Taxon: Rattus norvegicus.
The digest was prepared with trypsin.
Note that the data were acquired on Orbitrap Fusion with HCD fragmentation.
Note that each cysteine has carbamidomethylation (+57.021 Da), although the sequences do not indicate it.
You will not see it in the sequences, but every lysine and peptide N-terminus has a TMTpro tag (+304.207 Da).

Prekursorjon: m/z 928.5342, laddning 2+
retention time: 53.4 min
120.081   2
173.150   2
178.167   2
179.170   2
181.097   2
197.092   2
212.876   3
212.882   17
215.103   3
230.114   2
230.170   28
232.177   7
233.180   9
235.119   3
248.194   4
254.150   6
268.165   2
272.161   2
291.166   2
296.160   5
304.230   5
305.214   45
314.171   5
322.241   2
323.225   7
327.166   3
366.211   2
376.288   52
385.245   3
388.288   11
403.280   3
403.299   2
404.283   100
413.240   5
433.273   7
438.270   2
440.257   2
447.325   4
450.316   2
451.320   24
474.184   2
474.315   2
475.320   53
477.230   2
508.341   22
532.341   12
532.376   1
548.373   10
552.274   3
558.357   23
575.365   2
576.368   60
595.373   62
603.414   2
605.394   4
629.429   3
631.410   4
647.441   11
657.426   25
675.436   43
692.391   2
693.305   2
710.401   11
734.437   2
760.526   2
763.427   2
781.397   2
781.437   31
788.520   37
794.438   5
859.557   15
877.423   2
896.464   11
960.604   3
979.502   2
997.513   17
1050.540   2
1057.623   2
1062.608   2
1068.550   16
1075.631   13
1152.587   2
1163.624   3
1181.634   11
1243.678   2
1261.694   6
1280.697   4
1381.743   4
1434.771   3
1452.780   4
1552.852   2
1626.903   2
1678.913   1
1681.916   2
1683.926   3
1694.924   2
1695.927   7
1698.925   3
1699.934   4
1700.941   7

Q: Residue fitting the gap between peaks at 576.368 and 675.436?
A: The separation is 99.068, consistent with valine (V) at residue mass 99.068.

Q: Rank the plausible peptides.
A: VATVLATDADSGK [high]

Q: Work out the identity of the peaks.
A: 254.150: int(ATV-18), 272.161: int(ATV), 305.214: intact tag, 376.288: a1, 385.245: int(ATVL), 404.283: b1, 447.325: a2, 451.320: y1, 475.320: b2, 508.341: y2, 548.373: a3, 558.357: b3-18, 576.368: b3, 595.373: y3, 647.441: a4, 657.426: b4-18, 675.436: b4, 692.391: y4-18, 710.401: y4, 760.526: a5, 763.427: y5-18, 781.437: y5, 788.520: b5, 859.557: b6, 896.464: y6, 960.604: b7, 979.502: y7-18, 997.513: y7, 1050.540: y8-18, 1057.623: b8-18, 1068.550: y8, 1075.631: b8, 1163.624: y9-18, 1181.634: y9, 1243.678: b10-18, 1261.694: b10, 1280.697: y10, 1381.743: y11, 1434.771: y12-18, 1452.780: y12

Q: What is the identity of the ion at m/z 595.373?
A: m/z: 595.373 | Ion: y3 | Description: the last 3 residues (SGK), charge 1+

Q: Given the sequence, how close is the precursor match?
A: With a calculated m/z of 928.5347, the error comes to -0.5 ppm.